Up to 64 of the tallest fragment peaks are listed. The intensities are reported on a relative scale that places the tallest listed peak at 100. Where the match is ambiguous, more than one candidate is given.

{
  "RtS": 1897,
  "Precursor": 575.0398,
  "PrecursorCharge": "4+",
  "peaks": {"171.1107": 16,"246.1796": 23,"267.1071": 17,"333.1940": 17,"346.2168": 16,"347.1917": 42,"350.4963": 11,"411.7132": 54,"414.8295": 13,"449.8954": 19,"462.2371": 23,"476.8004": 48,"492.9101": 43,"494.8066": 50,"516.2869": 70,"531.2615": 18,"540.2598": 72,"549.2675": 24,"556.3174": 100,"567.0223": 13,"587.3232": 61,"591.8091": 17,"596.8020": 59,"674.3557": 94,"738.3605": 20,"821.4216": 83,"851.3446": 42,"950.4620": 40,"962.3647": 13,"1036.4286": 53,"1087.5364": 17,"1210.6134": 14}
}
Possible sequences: {"RLTGQHETSSIHEFSAGVANR": "99%"}
Calculated monoisotopic mass: 2296.1309 Da
Mass error: -0.3 ppm
Bonds covered: 11 of 20
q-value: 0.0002
Neutral mass: 2296.130 Da
Fragment annotation: 171.1107 int. VA, 267.1071 int. HE, 347.1917 b6 2+, 411.7132 b7 2+, 449.8954 b12 3+, 462.2371 b8 2+, 492.9101 b13 3+, 516.2869 y5, 540.2598 b10-H2O 2+, 549.2675 b10 2+, 556.3174 b5, 587.3232 y6, 596.8020 b11-H2O 2+, 674.3557 y7, 738.3605 y14 2+, 821.4216 y8, 950.4620 y9, 1210.6134 b11

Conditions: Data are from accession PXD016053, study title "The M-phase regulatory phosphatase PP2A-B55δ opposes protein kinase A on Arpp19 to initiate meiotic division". The sample material stems from Xenopus laevis. Peptides were produced with trypsin as the protease. Mass spectrometer: Q Exactive Plus.